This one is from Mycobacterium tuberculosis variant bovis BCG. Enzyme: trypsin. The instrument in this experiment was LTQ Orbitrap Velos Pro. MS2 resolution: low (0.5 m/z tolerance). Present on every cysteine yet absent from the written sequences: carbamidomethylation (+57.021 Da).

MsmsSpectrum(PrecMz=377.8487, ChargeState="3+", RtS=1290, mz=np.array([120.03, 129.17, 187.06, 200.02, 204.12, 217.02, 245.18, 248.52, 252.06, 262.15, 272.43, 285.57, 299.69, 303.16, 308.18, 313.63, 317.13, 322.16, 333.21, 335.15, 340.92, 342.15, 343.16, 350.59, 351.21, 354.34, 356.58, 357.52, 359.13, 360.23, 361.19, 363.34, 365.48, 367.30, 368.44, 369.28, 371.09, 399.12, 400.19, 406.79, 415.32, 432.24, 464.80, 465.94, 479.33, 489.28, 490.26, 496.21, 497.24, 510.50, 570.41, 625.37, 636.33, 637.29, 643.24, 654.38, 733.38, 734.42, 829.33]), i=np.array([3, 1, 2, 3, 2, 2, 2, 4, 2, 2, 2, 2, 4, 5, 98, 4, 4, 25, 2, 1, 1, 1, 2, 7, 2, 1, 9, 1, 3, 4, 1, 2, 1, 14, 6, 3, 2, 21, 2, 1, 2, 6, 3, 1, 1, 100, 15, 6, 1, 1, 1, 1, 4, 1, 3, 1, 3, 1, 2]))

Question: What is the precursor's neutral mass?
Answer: By the relation M = (m/z − 1.00728) × 3, M is 1130.524 Da.

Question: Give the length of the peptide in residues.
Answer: Number of residues: 10.

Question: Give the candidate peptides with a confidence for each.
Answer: HNM(ox)PFGEVGK
Est. probability: 0.99

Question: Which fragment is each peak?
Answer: 120.03: imm. F, 200.02: b3 2+, 204.12: y2, 245.18: y5 2+, 303.16: y3, 322.16: b5 2+, 350.59: b6 2+, 367.30: y7 2+, 399.12: b3, 400.19: b3 iso1, 432.24: y4, 464.80: b8 2+, 489.28: y5, 490.26: y5 iso1, 496.21: b4, 497.24: b4 iso1, 636.33: y6, 637.29: y6 iso1, 643.24: b5, 733.38: y7, 734.42: y7 iso1

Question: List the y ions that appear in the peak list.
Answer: y2, y3, y4, y5, y6 and y7.

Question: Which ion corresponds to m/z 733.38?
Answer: Peak at m/z 733.38, assigned y7: the last 7 residues (PFGEVGK), charge 1+.